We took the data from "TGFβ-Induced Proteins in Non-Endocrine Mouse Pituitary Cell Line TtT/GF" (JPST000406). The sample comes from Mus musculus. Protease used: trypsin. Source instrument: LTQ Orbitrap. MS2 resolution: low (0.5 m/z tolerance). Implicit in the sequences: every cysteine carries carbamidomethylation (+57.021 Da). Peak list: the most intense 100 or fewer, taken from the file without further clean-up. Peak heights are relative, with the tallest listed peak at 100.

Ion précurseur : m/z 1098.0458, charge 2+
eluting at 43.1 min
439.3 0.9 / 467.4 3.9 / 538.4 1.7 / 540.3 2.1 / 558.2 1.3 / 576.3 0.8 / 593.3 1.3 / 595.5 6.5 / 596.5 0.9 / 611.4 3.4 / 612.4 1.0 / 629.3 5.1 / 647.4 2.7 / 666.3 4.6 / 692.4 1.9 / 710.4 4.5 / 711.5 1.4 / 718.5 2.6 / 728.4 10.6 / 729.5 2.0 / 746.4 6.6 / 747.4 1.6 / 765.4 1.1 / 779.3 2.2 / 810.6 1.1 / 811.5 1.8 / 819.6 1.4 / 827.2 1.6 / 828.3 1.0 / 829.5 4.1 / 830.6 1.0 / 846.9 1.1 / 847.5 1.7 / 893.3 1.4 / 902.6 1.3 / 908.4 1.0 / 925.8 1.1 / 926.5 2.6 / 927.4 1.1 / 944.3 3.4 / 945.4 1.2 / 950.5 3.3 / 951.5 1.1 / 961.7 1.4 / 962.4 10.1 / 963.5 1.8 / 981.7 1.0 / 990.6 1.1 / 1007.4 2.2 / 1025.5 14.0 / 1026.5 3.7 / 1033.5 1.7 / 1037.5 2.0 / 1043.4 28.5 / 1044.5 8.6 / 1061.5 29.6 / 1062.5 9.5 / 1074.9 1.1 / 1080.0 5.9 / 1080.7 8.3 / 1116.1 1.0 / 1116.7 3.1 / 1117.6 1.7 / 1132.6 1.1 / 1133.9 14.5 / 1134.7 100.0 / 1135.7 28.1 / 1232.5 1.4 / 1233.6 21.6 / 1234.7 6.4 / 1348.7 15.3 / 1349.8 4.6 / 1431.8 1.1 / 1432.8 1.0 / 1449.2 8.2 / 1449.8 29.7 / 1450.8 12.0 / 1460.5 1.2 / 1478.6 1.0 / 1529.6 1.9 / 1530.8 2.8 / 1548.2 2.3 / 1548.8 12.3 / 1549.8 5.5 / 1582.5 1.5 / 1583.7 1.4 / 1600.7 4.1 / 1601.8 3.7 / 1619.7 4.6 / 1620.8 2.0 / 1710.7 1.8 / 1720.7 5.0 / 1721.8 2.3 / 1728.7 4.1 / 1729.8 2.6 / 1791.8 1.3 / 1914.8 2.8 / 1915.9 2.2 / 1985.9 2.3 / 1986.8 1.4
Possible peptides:
1. SGASTATAVTDVPSGNLAGAGEAGK(+6) (0.99)
Elemental formula: C83[13C]6H149N27O37
Precursor error: -1.8 ppm
Cleavages seen: 14 of 24
From protein: Coronin-1B (Coro1b, Q9WUM3)
Residues: 423-447
Protein's organism: Mus musculus
Observed mass: 2194.077 Da
Fragment ions: 467.4 [y5]; 595.5 [y7]; 596.5 [y7 13C]; 629.3 [b8-H2O]; 647.4 [b8]; 666.3 [y8]; 718.5 [a9]; 728.4 [b9-H2O]; 729.5 [b9-H2O 13C]; 746.4 [b9]; 747.4 [b9 13C]; 779.3 [y9]; 829.5 [b10-H2O]; 830.6 [b10-H2O 13C]; 944.3 [b11-H2O]; 945.4 [b11-H2O 13C]; 950.5 [y11]; 951.5 [y11 13C]; 962.4 [b11]; 963.5 [b11 13C]; 1037.5 [y12]; 1043.4 [b12-H2O]; 1044.5 [b12-H2O 13C]; 1061.5 [b12]; 1062.5 [b12 13C]; 1116.7 [y13-H2O]; 1134.7 [y13]; 1135.7 [y13 13C]; 1233.6 [y14]; 1234.7 [y14 13C]; 1348.7 [y15]; 1349.8 [y15 13C]; 1449.8 [y16]; 1450.8 [y16 13C]; 1530.8 [y17-H2O]; 1548.8 [y17]; 1549.8 [y17 13C]; 1600.7 [b18]; 1619.7 [y18]; 1620.8 [y18 13C]; 1728.7 [b20]; 1729.8 [b20 13C]; 1914.8 [b22]; 1915.9 [b22 13C]; 1985.9 [b23]; 1986.8 [b23 13C]